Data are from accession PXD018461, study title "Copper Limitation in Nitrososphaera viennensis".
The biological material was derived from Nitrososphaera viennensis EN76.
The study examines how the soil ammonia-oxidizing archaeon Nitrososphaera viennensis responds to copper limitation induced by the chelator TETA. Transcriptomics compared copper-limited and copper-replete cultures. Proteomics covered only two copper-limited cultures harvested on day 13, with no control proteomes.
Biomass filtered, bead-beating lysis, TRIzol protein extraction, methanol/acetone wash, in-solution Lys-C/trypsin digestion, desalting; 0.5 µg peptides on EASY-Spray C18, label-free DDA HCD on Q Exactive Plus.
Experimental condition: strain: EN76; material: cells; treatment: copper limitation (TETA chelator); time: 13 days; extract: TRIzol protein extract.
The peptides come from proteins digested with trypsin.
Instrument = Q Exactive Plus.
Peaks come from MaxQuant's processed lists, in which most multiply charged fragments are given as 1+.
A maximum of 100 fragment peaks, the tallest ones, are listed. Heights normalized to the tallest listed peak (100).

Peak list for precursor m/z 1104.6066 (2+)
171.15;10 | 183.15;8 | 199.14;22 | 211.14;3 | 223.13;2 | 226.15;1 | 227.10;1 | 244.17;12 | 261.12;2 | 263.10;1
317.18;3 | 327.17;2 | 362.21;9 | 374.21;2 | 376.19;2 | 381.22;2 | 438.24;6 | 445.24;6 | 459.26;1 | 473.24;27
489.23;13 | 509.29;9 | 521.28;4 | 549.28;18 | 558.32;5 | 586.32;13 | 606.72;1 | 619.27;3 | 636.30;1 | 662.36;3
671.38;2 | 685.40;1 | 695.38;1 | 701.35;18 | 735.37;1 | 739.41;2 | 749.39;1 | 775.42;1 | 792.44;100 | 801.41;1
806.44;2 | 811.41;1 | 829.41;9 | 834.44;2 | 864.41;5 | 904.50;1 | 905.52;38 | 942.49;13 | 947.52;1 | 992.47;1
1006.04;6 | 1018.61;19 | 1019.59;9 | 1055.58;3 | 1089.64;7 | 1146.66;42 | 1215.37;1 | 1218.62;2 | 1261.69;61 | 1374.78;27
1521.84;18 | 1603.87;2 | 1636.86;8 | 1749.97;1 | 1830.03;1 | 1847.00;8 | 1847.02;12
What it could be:
* VVYPLDFIDGAIIPSVAGHPK | firm, 99%
Calculated mass: 2207.1990 Da
Error: -0.2 ppm
Share of listed intensity explained: 82%
Bonds covered: 17 of 20
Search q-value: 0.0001
Species: Nitrososphaera viennensis
Precursor neutral mass: 2207.199 Da
Matched peaks: 171.15 a(2), 183.15 int PL-CO, 199.14 b(2), 211.14 int PL, 226.15 y(2)-H2O, 244.17 y(2), 261.12 int YP, 263.10 int DF, 362.21 b(3), 374.21 int YPL, 376.19 int LDF, 381.22 y(3), 438.24 y(4), 459.26 b(4), 473.24 int PLDF, 489.23 int YPLD, 509.29 y(5), 549.28 int PSVAGH, 586.32 int PLDFI, 695.38 y(7), 701.35 int PLDFID, 792.44 y(8), 806.44 a(7), 834.44 b(7), 905.52 y(9), 947.52 b(8), 1018.61 y(10), 1089.64 y(11), 1146.66 y(12), 1261.69 y(13), 1374.78 y(14), 1521.84 y(15), 1636.86 y(16), 1749.97 y(17), 1847.00 y(18)